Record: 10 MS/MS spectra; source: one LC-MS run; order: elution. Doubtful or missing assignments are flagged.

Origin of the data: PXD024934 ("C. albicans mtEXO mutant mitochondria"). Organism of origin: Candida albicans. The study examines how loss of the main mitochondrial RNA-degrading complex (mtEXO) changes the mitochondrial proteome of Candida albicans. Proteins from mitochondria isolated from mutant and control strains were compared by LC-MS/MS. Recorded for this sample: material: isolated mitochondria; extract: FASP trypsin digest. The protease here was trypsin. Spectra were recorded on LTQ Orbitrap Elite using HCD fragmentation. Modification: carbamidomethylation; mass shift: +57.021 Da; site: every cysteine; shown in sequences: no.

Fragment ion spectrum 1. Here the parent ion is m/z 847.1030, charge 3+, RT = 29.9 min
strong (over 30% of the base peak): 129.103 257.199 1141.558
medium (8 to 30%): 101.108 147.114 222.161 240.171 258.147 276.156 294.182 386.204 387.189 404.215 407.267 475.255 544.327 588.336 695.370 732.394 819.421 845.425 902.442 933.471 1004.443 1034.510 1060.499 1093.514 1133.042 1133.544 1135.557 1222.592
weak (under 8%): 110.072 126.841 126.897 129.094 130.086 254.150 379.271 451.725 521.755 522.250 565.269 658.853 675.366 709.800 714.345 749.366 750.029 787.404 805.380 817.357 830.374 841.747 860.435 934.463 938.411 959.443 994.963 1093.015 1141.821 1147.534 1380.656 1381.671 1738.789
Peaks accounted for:
m/z 147.114: y1
m/z 276.156: y2
m/z 404.215: y3
m/z 475.255: y4
m/z 588.336: y5
m/z 675.366: y6
m/z 732.394: y7
m/z 819.421: y8
m/z 933.471: y9
m/z 1034.510: y10
m/z 1135.557: y11
m/z 1222.592: y12
m/z 1380.656: y14
m/z 1738.789: y17
m/z 938.411: y18^2
m/z 994.963: y19^2
m/z 1093.015: y21^2
m/z 1141.558: y22^2
m/z 257.199: b2
m/z 129.103: b2^2
m/z 658.853: b12^2
m/z 860.435: b16^2
m/z 130.086: y1-17
m/z 258.147: y2-18
m/z 386.204: y3-18
m/z 387.189: y3-17
m/z 1133.042: y22-17^2
m/z 240.171: b2-17
m/z 101.108: a1
m/z 294.182: internal PPV
m/z 407.267: internal PPVI
m/z 544.327: internal PPVIH
m/z 110.072: imm(H)
m/z 1093.514: y21^2 M+1
m/z 1133.544: y22-17^2 M+1
m/z 1381.671: y14 M+1
Best match: KKPPVIHNEDGTSTTNSGSLAQEK picked at isotope +1 - 0.99

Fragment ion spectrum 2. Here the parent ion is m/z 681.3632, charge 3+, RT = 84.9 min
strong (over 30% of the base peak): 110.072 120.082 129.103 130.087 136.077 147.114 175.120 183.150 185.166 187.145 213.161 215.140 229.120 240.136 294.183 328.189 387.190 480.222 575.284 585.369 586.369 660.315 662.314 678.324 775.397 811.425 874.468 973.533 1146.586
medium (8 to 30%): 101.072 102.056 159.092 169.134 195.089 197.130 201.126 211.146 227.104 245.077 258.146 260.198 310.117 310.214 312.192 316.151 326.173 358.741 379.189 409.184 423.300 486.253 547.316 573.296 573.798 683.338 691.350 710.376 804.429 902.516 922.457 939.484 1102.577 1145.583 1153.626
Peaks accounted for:
m/z 147.114: y1
m/z 547.316: y5
m/z 710.376: y6
m/z 811.425: y7
m/z 939.484: y8
m/z 1153.626: y10
m/z 195.089: b2
m/z 310.117: b3
m/z 409.184: b4
m/z 480.222: b5
m/z 678.324: b7
m/z 129.103: y1-18
m/z 130.087: y1-17
m/z 258.146: y2-18
m/z 922.457: y8-17
m/z 660.315: b7-18
m/z 379.189: b8-18^2
m/z 486.253: b10-18^2
m/z 874.468: b17-18^2
m/z 294.183: internal TPI-18
m/z 312.192: internal TPI
m/z 101.072: imm(Q)
m/z 102.056: imm(E)
m/z 110.072: imm(H)
m/z 136.077: imm(Y)
Best match: GHDVAPTPITLQTYGTLEK picked at isotope +1 - 0.99

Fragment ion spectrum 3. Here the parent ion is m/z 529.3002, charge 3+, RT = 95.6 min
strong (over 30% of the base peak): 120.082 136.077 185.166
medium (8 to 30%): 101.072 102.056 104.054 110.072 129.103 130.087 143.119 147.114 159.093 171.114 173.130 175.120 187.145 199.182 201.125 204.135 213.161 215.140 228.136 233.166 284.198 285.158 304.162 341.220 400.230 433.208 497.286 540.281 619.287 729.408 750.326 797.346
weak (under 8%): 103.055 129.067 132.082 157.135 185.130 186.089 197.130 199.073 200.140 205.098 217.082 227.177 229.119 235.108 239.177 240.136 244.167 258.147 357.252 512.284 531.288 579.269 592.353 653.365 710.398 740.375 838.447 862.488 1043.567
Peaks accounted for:
m/z 147.114: y1
m/z 204.135: y2
m/z 592.353: y6
m/z 729.408: y7
m/z 1043.567: y10
m/z 213.161: b2
m/z 129.103: y1-18
m/z 130.087: y1-17
m/z 185.166: a2
m/z 102.056: imm(E)
m/z 110.072: imm(H)
m/z 120.082: imm(F)
Best match: LVESINSIHFGALGK picked at isotope +1 - 0.85

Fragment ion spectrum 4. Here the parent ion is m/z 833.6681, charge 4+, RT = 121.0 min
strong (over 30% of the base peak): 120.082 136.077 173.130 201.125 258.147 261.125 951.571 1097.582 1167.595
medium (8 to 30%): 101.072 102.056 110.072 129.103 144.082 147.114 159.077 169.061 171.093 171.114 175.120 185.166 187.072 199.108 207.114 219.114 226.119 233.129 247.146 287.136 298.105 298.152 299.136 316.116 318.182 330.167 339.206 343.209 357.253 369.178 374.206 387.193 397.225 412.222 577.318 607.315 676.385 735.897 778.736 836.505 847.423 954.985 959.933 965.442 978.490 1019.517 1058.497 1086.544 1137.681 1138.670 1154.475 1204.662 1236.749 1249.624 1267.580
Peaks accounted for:
m/z 175.120: y1
m/z 343.209: y3
m/z 577.318: y5
m/z 676.385: y6
m/z 1086.544: y9
m/z 847.423: y14^2
m/z 1167.595: y20^2
m/z 778.736: y20^3
m/z 201.125: b2
m/z 330.167: b3
m/z 387.193: b4
m/z 397.225: y4-17
m/z 369.178: b4-18
m/z 173.130: a2
m/z 298.105: internal EGE-18
m/z 316.116: internal EGE
m/z 318.182: internal VFA
m/z 102.056: imm(E)
m/z 110.072: imm(H)
m/z 120.082: imm(F)
m/z 136.077: imm(Y)
Best match: SLEGEVFAYPTVETIHENNICHLVYAPAR picked at isotope +2 - 0.80

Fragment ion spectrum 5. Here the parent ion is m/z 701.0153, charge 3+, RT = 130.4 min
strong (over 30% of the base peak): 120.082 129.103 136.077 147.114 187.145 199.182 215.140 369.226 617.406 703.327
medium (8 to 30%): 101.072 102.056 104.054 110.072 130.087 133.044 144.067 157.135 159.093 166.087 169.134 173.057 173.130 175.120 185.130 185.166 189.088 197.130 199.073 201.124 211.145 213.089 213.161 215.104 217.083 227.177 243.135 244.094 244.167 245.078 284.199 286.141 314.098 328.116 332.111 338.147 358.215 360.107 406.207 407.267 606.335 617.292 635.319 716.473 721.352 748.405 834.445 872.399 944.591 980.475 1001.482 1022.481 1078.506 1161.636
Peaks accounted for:
m/z 147.114: y1
m/z 244.167: y2
m/z 703.327: y6
m/z 129.103: y1-18
m/z 130.087: y1-17
m/z 328.116: internal PDD
m/z 102.056: imm(E)
m/z 104.054: imm(M)
m/z 120.082: imm(F)
m/z 133.044: imm(C(cam))
m/z 136.077: imm(Y)
Best match: FKLELYLPDDYPMCAPK picked at isotope +1 - 0.25

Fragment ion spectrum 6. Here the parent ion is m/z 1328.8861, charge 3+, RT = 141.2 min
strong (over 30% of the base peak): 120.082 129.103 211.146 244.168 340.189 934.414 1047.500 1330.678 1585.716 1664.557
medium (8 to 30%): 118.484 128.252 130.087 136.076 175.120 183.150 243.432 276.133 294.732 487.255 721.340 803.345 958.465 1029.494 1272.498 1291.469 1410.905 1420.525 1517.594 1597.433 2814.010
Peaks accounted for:
m/z 244.168: y2
m/z 803.345: y7
m/z 1291.469: y11
m/z 1420.525: y12
m/z 934.414: b8
m/z 1047.500: b9
m/z 129.103: y1-18
m/z 130.087: y1-17
m/z 1029.494: b9-18
m/z 340.189: internal PIE
m/z 120.082: imm(F)
Best match: EGKFDDEILPIEVFQEDEDAEDEDEDEDEDAEPK picked at isotope +1 - 0.40 or EGKFDDEILPIEVFQ[Deamidated]EDEDAEDEDEDEDEDAEPK - 0.20
Either deamidation, or the instrument picked a heavier isotope.

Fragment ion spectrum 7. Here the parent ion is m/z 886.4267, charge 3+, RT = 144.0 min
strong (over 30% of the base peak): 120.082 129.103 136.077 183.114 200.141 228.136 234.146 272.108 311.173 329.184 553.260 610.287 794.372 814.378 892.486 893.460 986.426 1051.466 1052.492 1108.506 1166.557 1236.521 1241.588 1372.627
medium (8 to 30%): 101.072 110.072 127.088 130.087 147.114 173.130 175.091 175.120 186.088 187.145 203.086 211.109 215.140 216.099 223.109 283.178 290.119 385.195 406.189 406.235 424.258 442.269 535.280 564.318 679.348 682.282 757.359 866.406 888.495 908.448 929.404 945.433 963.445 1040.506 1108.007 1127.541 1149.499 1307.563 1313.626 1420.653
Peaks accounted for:
m/z 147.114: y1
m/z 234.146: y2
m/z 175.091: y3^2
m/z 553.260: y5
m/z 610.287: y6
m/z 757.359: y7
m/z 814.378: y8
m/z 929.404: y9
m/z 986.426: y10
m/z 1149.499: y11
m/z 1236.521: y12
m/z 1307.563: y13
m/z 1420.653: y14
m/z 1051.466: y20^2
m/z 1108.007: y21^2
m/z 228.136: b2
m/z 329.184: b3
m/z 442.269: b4
m/z 129.103: y1-18
m/z 130.087: y1-17
m/z 211.109: b2-17
m/z 311.173: b3-18
m/z 424.258: b4-18
m/z 200.141: a2
m/z 186.088: internal GQ
m/z 187.145: internal TL-28
m/z 215.140: internal TL
m/z 216.099: internal NT
m/z 101.072: imm(Q)
m/z 110.072: imm(H)
m/z 120.082: imm(F)
m/z 136.077: imm(Y)
m/z 1108.506: y21^2 M+1
Best match: LNTLIGQTEHELASYGDGFGFGDSK picked at isotope +1 - 0.99

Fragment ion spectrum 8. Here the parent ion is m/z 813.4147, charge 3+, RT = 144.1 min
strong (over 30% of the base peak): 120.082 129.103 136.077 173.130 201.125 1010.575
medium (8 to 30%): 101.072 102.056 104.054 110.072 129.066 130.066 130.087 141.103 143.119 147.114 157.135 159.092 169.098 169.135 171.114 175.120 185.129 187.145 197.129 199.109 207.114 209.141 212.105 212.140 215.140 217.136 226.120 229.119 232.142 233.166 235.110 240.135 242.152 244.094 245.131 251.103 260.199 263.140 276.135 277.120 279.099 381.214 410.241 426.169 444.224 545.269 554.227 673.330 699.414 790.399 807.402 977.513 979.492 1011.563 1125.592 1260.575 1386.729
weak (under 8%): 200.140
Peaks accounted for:
m/z 175.120: y1
m/z 232.142: y2
m/z 444.224: y4
m/z 545.269: y5
m/z 673.330: y6
m/z 1260.575: y12
m/z 201.125: b2
m/z 173.130: a2
m/z 101.072: imm(Q)
m/z 102.056: imm(E)
m/z 120.082: imm(F)
Best match: SIIDSFPFAVVGSTNEVQTPDGR picked at isotope +2 - 0.75

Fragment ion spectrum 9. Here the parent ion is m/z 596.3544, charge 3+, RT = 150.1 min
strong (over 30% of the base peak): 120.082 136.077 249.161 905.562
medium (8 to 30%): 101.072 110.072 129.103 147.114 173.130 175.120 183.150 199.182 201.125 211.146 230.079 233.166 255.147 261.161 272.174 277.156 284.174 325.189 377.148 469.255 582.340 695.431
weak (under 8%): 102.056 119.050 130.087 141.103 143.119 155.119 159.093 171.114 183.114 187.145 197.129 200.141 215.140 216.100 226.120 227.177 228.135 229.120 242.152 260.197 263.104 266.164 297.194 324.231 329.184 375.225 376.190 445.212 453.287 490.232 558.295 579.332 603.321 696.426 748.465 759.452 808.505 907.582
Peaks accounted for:
m/z 147.114: y1
m/z 284.174: y2
m/z 469.255: y4
m/z 582.340: y5
m/z 695.431: y6
m/z 808.505: y7
m/z 905.562: y8
m/z 453.287: y8^2
m/z 277.156: b2
m/z 129.103: y1-18
m/z 130.087: y1-17
m/z 266.164: y2-18
m/z 249.161: a2
m/z 183.150: internal LP-28
m/z 199.182: internal LL-28
m/z 200.141: internal NL-28
m/z 211.146: internal LP
m/z 227.177: internal LL
m/z 228.135: internal NL
m/z 230.079: internal DN
m/z 233.166: internal LF-28
m/z 261.161: internal LF
m/z 263.104: internal FD
m/z 324.231: internal LPL
m/z 325.189: internal NLP
m/z 376.190: internal LFD
m/z 377.148: internal FDN
m/z 490.232: internal LFDN
m/z 110.072: imm(H)
m/z 120.082: imm(F)
m/z 136.077: imm(Y)
Best match: YLLFDNLPLIINAHK picked at isotope +3 - 0.85

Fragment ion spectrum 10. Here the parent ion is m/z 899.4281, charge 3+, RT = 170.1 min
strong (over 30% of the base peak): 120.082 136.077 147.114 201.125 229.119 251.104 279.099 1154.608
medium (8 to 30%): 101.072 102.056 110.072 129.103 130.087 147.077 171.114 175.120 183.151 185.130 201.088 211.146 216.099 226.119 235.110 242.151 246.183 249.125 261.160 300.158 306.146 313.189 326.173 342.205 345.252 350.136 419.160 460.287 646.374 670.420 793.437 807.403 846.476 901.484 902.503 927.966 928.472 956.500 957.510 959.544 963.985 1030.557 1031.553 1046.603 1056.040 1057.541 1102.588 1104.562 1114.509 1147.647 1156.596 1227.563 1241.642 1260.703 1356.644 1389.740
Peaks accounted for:
m/z 175.120: y1
m/z 460.287: y4
m/z 646.374: y5
m/z 793.437: y6
m/z 956.500: y7
m/z 1057.541: y8
m/z 1154.608: y9
m/z 1241.642: y10
m/z 1356.644: y11
m/z 101.072: imm(Q)
m/z 120.082: imm(F)
m/z 136.077: imm(Y)
m/z 957.510: y7 M+1
Best match: DDISGQTFFITN[Deamidated]DSPTYFWTLAR - 0.45 or DDISGQTFFITNDSPTYFWTLAR picked at isotope +1 - 0.25 or DDISGQ[Deamidated]TFFITNDSPTYFWTLAR - 0.20
Either deamidation, or the instrument picked a heavier isotope.